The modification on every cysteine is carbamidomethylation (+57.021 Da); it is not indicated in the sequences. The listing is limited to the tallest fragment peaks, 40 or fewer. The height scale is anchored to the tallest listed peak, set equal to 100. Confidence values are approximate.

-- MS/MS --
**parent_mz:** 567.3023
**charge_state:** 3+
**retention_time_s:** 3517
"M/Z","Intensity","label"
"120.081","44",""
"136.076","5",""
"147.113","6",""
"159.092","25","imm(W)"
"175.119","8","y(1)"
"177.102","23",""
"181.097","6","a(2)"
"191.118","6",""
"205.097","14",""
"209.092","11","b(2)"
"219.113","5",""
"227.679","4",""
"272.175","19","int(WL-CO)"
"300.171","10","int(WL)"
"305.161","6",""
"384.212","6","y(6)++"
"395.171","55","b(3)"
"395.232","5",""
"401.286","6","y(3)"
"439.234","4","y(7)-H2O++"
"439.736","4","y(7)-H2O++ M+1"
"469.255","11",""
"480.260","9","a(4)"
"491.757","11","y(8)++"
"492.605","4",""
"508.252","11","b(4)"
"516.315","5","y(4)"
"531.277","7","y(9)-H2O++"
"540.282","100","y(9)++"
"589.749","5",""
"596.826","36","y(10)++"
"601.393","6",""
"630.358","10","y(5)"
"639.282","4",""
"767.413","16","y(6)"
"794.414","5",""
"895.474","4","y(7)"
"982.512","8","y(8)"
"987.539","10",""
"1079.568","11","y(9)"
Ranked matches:
1. (-18.01)-EPWLLPSQHNDIIR: 0.75

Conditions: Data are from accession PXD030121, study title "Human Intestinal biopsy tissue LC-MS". The sample was sourced from Homo sapiens. Proteomic analysis of colon biopsy tissue from ulcerative colitis patients, comparing responders and non-responders to infliximab, and severe versus mild disease without infliximab history. The aim is to identify candidate drug targets and predictors of non-response to infliximab. Sample details: material: colon biopsy tissue; clinical group: severe ulcerative colitis; treatment: none (no infliximab history). Proteins were digested with trypsin. Instrument: Orbitrap Exploris 480 (fragmentation by HCD).